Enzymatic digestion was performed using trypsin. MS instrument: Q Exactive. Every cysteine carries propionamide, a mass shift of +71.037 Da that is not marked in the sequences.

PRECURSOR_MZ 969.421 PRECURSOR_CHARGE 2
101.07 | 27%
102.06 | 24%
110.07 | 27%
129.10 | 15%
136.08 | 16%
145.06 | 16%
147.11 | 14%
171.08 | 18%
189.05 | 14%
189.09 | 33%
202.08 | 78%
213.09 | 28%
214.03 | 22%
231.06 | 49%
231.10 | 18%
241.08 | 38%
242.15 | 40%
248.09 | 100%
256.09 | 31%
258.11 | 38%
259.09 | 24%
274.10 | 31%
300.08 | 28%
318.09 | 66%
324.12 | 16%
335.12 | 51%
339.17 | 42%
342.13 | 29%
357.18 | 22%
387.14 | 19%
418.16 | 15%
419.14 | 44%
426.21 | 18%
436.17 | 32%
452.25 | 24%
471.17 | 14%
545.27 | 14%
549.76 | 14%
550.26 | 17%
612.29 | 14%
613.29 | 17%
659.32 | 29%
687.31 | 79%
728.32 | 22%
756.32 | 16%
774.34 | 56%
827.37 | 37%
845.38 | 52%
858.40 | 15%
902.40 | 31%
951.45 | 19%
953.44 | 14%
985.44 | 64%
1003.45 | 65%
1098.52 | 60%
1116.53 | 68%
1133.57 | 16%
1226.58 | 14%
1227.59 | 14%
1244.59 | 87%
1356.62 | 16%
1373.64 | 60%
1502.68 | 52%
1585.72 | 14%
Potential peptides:
* GSELYHSAGTLQEETSND, confident
Modifications: none
Formula: C79H120N22O35
Bond coverage: 13 of 17
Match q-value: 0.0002
Observed mass: 1936.827 Da
Order not fixed by the main ion series: G1-S2, L4-H6, N17-D18
What each peak is: 101.07 is immonium Q, 102.06 is immonium E, 110.07 is immonium H, 136.08 is immonium Y, 145.06 is b2, 171.08 is internal TS-H2O, 189.09 is internal TS, 202.08 is internal SN, 213.09 is internal ET-H2O, 231.06 is y2-NH3, 231.10 is internal ET, 241.08 is internal EE-H2O, 242.15 is internal LQ, 248.09 is y2, 256.09 is b3-H2O, 258.11 is internal QE, 259.09 is internal EE, 274.10 is b3, 318.09 is y3-NH3, 335.12 is y3, 418.16 is y4-H2O, 419.14 is y4-NH3, 436.17 is y4, 549.76 is b11-H2O^2, 550.26 is b11-H2O^2 13C, 659.32 is a6, 687.31 is b6, 774.34 is b7, 827.37 is b8-H2O, 845.38 is b8, 902.40 is b9, 985.44 is b10-H2O, 1003.45 is b10, 1098.52 is b11-H2O, 1116.53 is b11, 1226.58 is b12-H2O, 1227.59 is b12-H2O 13C, 1244.59 is b12, 1356.62 is b13-NH3, 1373.64 is b13, 1502.68 is b14, 1585.72 is b15-H2O